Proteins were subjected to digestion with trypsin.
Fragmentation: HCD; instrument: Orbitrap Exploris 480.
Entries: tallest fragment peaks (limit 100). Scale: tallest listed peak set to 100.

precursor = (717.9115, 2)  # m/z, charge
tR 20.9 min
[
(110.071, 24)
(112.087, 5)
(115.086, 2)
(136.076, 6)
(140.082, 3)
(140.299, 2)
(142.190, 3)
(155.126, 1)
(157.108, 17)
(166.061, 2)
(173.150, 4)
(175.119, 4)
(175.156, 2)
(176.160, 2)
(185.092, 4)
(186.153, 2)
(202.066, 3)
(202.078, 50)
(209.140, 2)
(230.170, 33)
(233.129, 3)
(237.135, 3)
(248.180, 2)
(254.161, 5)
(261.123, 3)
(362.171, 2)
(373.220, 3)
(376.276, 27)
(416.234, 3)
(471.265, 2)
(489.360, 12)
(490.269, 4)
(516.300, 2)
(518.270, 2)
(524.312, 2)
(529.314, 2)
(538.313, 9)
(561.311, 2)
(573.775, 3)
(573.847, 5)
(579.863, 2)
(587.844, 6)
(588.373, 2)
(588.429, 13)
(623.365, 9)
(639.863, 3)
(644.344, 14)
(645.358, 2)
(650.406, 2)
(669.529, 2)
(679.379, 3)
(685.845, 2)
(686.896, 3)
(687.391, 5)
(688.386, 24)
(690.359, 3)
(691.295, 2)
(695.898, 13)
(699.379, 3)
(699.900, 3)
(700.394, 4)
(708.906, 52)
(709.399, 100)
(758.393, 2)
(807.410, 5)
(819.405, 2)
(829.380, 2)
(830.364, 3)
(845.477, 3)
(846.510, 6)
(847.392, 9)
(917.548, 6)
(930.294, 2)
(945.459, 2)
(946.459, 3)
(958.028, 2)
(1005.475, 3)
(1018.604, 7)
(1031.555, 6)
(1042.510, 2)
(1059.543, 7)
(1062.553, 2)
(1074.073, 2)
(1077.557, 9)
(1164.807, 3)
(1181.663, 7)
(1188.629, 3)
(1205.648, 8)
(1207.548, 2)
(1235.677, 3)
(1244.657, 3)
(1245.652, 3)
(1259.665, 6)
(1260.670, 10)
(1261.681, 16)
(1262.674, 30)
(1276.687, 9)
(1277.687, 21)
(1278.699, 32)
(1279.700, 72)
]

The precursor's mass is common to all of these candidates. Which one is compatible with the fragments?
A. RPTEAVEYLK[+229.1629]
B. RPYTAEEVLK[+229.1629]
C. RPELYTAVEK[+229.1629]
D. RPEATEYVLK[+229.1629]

Choice B, RPYTAEEVLK[+229.1629].

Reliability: 0.99
Identified fragments: parent-NH3(2+) (709.399) | parent-H2O(2+) (708.906) | whole tag (230.170) | y9 (1278.699) | y1 (376.276) | y9-NH3 (1261.681) | y3 (588.429) | y2 (489.360) | b7 (847.392) | y8 (1181.663) | b9 (1059.543) | y7 (1018.604) | a9 (1031.555) | Y immonium (136.076) | y6 (917.548) | y5 (846.510) | b2 (254.161) | R-NH3 immonium (112.087) | b7-NH3 (830.364) | b2-NH3 (237.135) | y9(2+) (639.863) | b8 (946.459) | PYTAEE internal (691.295) | b7-H2O (829.380) | b4 (518.270) | b9-NH3 (1042.510) | PYT internal (362.171)